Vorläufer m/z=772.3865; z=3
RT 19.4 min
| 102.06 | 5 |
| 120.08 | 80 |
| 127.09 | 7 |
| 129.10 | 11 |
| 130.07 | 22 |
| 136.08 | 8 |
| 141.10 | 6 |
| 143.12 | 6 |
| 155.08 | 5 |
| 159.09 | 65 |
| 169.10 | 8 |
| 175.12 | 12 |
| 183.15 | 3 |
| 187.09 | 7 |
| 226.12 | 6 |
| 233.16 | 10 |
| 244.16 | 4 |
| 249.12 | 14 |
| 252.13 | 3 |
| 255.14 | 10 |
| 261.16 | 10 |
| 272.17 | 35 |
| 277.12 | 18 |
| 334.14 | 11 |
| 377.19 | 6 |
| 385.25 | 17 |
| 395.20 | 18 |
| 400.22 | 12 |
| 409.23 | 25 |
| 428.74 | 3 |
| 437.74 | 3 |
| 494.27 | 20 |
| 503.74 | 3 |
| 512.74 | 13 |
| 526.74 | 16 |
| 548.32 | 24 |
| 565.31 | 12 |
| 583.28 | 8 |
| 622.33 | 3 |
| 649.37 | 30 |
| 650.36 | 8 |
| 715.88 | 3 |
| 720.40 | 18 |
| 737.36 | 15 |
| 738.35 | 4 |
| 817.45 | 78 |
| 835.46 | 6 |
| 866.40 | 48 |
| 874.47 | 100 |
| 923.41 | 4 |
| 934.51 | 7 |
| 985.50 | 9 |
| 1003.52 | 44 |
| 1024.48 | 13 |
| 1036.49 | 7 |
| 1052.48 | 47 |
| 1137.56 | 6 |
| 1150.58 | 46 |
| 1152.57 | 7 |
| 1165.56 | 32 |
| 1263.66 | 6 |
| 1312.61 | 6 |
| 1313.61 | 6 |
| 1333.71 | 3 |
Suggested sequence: VTH(cam)VAGDEWLFEGPATYLPR
Confidence: 60%
Lower-ranked matches: (cam)-VTHVAGDEWLFEGPATYLPR [10%]
Localization is not certain.
What each peak is (best match):
- imm(E), 102.06
- imm(F), 120.08
- internal GP-CO, 127.09
- imm(Y), 136.08
- internal PA-CO, 141.10
- internal GP, 155.08
- imm(W), 159.09
- internal PA, 169.10
- y1, 175.12
- internal GPA, 226.12
- internal LF-CO, 233.16
- internal FE-CO, 249.12
- y2-NH3, 255.14
- internal LF, 261.16
- y2, 272.17
- internal FE, 277.12
- internal FEG, 334.14
- b3-H2O, 377.19
- y3, 385.25
- b3, 395.20
- y7-H2O^2, 400.22
- y7^2, 409.23
- y8-H2O^2, 428.74
- y8^2, 437.74
- b4, 494.27
- b9^2, 526.74
- y4, 548.32
- b5, 565.31
- b10^2, 583.28
- b6, 622.33
- y5, 649.37
- y6, 720.40
- b7, 737.36
- y7, 817.45
- b8, 866.40
- y8, 874.47
- y9, 1003.52
- a9, 1024.48
- b9, 1052.48
- a10, 1137.56
- y10, 1150.58
- b10, 1165.56
- y11, 1263.66

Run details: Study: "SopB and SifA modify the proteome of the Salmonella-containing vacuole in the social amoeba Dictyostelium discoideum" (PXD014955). Species listed for the study: Dictyostelium discoideum and Salmonella enterica subsp. enterica serovar Typhimurium str. 14028S. Experimental condition: fraction: gel slice 3. Proteins were subjected to digestion with trypsin. Fragmentation: HCD; instrument: Q Exactive.